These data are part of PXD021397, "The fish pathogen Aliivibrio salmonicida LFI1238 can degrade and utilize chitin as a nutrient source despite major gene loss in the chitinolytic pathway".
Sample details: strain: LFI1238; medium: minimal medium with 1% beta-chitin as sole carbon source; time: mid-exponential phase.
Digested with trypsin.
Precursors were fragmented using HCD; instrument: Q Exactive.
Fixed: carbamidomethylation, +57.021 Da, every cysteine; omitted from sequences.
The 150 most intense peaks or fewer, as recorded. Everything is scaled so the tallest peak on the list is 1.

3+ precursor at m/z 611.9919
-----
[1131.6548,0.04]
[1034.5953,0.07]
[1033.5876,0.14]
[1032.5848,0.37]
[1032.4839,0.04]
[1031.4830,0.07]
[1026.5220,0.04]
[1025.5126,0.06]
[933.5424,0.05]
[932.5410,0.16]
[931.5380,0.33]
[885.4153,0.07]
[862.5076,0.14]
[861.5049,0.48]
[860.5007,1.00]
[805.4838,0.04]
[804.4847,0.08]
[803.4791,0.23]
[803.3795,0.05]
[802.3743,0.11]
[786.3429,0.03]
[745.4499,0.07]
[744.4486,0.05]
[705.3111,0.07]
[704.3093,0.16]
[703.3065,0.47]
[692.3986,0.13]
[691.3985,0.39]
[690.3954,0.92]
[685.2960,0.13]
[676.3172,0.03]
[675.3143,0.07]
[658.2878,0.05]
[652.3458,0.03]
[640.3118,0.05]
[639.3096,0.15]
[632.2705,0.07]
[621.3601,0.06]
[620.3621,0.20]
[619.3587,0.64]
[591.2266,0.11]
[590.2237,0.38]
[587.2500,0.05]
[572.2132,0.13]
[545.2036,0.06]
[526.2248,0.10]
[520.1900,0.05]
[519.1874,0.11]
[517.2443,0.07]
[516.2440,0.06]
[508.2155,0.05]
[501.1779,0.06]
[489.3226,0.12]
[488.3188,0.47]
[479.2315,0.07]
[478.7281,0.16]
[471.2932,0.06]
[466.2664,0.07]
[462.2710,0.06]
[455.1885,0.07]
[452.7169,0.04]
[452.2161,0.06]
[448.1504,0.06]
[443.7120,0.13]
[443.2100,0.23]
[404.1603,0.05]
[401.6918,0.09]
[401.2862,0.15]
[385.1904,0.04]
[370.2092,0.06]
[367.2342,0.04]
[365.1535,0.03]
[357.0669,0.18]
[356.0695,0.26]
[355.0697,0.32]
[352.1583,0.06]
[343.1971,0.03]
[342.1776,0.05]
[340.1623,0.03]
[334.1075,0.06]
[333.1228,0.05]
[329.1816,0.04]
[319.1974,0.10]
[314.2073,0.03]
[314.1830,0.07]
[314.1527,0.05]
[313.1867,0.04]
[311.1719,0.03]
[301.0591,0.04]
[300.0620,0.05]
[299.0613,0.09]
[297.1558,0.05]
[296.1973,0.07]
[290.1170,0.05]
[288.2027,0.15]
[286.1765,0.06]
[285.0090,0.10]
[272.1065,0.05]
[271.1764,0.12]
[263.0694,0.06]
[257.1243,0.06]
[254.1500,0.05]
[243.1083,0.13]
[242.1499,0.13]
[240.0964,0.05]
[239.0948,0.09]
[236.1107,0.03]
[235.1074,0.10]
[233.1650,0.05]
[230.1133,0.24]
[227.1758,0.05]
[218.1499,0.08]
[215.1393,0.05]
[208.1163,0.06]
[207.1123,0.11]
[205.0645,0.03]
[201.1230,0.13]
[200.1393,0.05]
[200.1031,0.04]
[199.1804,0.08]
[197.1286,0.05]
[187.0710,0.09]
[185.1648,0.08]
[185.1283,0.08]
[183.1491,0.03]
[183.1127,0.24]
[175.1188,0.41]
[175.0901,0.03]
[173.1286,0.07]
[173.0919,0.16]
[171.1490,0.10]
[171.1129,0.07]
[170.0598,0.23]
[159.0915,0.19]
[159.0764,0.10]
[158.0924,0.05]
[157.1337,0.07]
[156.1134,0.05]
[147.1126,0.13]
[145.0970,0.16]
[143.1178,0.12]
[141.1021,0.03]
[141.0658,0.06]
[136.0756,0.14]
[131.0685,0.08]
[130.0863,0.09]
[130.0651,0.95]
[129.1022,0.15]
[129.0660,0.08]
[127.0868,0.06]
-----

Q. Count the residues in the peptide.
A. Its length is 19 residues.

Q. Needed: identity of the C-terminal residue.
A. Residue: arginine (R).

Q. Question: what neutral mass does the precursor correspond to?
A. 1832.954 Da, the result of (m/z minus 1.00728) times 3.

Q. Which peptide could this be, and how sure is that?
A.
* ADM(ox)GGAALVTAGLAMSILR | 0.99

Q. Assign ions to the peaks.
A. 175.12 is y1, 288.20 is y2, 401.29 is y3, 488.32 is y4, 619.36 is y5, 690.40 is y6, 803.48 is y7, 860.50 is y8, 931.54 is y9, 1032.58 is y10, 1131.65 is y11, 187.07 is b2, 334.11 is b3, 448.15 is b5, 519.19 is b6, 590.22 is b7, 703.31 is b8, 802.37 is b9, 1031.48 is b12, 158.09 is y1-NH3, 271.18 is y2-NH3, 471.29 is y4-NH3, 455.19 is b6-CH4SO, 501.18 is b6-H2O, 526.22 is b7-CH4SO, 572.21 is b7-H2O, 639.31 is b8-CH4SO, 685.30 is b8-H2O, 885.42 is b10-H2O, 159.08 is a2, 675.31 is a8, 129.07 is internal GA, 143.12 is internal GL-CO, 145.10 is internal TA-CO, 157.13 is internal AL-CO, 171.11 is internal GL, 173.09 is internal TA, 173.13 is internal VT-CO, 183.11 is internal VT-H2O, 185.13 is internal AL, 199.18 is internal IL-CO, 200.10 is internal GAA, 201.12 is internal VT, 205.06 is internal M(ox)G, 227.18 is internal IL, 230.11 is internal TAG, 242.15 is internal AGL, 257.12 is internal GGAA, 263.07 is internal DM(ox), 272.11 is internal AMS-H2O, 290.12 is internal AMS, 296.20 is internal LVT-H2O, 313.19 is internal GAAL, 314.21 is internal LVT, 329.18 is internal VTAG, 333.12 is internal M(ox)GGA, 343.20 is internal TAGL, 489.32 is y4 13C, 520.19 is b6 13C, 591.23 is b7 13C, 620.36 is y5 13C, 621.36 is y5 13C2, 640.31 is b8-CH4SO 13C, 676.32 is a8 13C, 691.40 is y6 13C, 692.40 is y6 13C2, 704.31 is b8 13C, 705.31 is b8 13C2, 803.38 is b9 13C, 804.48 is y7 13C, 805.48 is y7 13C2, 861.50 is y8 13C, 862.51 is y8 13C2, 932.54 is y9 13C, 933.54 is y9 13C2, 1032.48 is b12 13C, 1033.59 is y10 13C, 1034.60 is y10 13C2

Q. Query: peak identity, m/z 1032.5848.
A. m/z 1032.5848 corresponds to y10, i.e. the last 10 residues (TAGLAMSILR), charge 1+.

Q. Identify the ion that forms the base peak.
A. m/z 860.5007 is identified as y8, representing the last 8 residues (GLAMSILR), charge 1+.

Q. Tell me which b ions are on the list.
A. b2, b3, b5, b6, b7, b8, b9 and b12.